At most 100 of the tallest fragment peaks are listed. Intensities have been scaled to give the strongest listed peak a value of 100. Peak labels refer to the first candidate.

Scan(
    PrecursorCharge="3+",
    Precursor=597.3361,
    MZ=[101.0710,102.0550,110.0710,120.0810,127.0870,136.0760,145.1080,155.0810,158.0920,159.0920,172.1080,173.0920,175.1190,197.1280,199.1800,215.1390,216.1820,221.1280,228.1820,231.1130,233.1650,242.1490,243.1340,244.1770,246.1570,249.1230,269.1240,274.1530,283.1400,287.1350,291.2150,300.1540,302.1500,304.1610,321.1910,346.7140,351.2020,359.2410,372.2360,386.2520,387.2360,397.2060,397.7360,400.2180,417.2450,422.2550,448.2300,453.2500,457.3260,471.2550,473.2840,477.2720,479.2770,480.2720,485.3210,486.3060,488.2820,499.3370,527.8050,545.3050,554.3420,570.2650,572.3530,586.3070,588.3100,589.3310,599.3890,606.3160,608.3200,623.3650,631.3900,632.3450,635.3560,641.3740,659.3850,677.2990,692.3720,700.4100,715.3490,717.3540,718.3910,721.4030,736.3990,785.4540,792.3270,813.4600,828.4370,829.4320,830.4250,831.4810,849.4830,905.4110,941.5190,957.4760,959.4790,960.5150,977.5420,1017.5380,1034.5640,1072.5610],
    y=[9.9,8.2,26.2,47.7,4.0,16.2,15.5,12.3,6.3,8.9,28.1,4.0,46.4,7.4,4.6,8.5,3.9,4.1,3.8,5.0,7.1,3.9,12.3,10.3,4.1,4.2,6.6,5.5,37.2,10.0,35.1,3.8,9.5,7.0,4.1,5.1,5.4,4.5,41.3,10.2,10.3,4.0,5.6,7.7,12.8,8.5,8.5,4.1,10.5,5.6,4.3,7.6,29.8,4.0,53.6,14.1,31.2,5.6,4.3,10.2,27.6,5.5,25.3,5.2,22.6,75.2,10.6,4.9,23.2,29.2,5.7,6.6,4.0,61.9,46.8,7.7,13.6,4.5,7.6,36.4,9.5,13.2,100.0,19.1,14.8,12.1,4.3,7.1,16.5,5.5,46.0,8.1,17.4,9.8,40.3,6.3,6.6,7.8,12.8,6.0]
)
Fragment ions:
y1 +R	175.12
y2 +E	304.16
y3 +L	417.25
y4 +A	488.28
y5 +T	589.33
y6 +F	736.40
y7 +L	849.48
y8 +Q	977.54
y9 +G	1034.56
b1 +[+144.1021]-V	244.18
b2 +Q	372.24
b3 +L	485.32
b4 +S	572.35
b5 +S	659.39
b7 +PG	813.46
b8 +Q	941.52
y1-NH3	158.09
y2-NH3	287.14
y3-NH3	400.22
y4-NH3	471.26
y6-H2O	718.39
y8-NH3	960.52
y8-H2O++	480.27
y9-NH3	1017.54
b4-H2O	554.34
b5-H2O	641.37
a1	216.18
a3	457.33
a5	631.39
internal-PG-CO	127.09
internal-PG	155.08
internal-TA	173.09
internal-LE-CO	215.14
internal-FT-CO	221.13
internal-FT-H2O	231.11
internal-QL	242.15
internal-LE	243.13
internal-FT	249.12
internal-PGQ	283.14
imm(Q)	101.07
imm(E)	102.06
imm(F)	120.08
whole tag	145.11
Peptide matches:
- [+144.1021]-VQLSSPGQLFTALER (prob. 99%)
Theoretical neutral mass: 1788.9856 Da
Share of listed intensity explained: 58%
Organism: Mus musculus
Precursor neutral mass: 1788.986 Da

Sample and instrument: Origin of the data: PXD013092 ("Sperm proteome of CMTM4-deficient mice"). Species sampled: Mus musculus. Experimental condition: material: sperm; itraq mix: Cmtm4 knockout and wild type. The peptides come from proteins digested with trypsin. Instrument used: Q Exactive.